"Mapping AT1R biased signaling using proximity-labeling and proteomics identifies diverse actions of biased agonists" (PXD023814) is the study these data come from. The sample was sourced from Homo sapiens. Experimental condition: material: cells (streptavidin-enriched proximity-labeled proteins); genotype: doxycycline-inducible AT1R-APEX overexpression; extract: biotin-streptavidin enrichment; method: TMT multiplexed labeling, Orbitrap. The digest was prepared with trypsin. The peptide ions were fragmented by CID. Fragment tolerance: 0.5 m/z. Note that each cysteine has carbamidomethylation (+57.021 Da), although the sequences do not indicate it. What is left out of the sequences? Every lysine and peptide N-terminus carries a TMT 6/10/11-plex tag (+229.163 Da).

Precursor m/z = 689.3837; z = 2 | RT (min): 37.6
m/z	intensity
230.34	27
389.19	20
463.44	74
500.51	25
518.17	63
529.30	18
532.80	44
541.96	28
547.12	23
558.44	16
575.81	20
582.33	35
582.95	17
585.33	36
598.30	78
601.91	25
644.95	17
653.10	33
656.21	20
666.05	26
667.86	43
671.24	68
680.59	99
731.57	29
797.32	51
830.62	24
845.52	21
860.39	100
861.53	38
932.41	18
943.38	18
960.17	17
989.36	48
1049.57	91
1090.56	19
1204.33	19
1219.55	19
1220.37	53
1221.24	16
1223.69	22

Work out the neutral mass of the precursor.
Multiplying (m/z − 1.00728) by 2 gives a neutral mass of 1376.753 Da.

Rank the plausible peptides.
VSMALEETLR
Certainty: 0.99

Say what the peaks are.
[(860.39, "b6"), (680.59, "precursor-H2O 2+"), (1049.57, "y9"), (518.17, "y4"), (989.36, "b7"), (861.53, "b6 isotope"), (731.57, "b5"), (547.12, "b3"), (389.19, "y3"), (1090.56, "b8"), (529.30, "b3-H2O")]

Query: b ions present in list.
b3, b5, b6, b7 and b8.

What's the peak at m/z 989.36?
That peak, m/z 989.36, is b7: the first 7 residues (VSMALEE), charge 1+.

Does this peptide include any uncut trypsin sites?
No missed cleavages.

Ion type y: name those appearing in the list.
y3, y4 and y9.